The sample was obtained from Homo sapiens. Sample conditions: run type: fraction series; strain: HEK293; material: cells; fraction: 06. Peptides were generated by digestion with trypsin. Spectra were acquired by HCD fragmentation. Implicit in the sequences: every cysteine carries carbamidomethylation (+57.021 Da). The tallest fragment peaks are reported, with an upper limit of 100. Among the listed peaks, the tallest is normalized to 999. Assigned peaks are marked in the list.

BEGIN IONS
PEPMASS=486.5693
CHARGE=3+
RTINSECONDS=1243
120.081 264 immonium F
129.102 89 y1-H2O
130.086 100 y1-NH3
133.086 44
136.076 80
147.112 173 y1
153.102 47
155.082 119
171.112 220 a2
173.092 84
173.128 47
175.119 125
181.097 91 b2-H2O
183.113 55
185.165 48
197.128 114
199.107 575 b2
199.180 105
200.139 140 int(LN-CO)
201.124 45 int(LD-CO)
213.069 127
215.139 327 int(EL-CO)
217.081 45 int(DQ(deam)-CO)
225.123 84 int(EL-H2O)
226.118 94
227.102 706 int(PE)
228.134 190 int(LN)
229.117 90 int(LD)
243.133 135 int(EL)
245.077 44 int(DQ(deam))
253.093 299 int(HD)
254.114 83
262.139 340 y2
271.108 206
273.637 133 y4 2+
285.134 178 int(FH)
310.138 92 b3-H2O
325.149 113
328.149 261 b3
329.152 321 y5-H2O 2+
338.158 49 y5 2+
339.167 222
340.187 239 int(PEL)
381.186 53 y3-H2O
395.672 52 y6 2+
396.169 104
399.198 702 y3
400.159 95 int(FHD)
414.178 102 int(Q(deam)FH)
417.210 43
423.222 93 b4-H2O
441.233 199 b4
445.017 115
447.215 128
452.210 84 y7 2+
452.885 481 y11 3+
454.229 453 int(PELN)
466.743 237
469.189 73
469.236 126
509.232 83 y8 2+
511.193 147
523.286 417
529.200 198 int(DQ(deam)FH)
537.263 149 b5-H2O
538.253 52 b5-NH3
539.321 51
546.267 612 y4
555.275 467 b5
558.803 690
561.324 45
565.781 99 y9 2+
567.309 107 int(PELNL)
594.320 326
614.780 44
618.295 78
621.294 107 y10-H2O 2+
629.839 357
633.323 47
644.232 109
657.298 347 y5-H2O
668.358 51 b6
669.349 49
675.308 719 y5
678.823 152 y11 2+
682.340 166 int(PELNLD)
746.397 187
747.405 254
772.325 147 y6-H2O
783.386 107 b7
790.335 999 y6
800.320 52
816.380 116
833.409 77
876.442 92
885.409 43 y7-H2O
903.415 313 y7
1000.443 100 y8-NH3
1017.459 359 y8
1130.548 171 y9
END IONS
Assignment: TPELNLDQ(deam)FHDK (0.99)
PTMs: deamidation on Q8
Elemental formula: C64H96N16O23
Intensity explained: 70%
Bonds covered: 11 of 11
Taxon: Homo sapiens
Measured neutral mass: 1456.686 Da
Residues the ladder does not order: none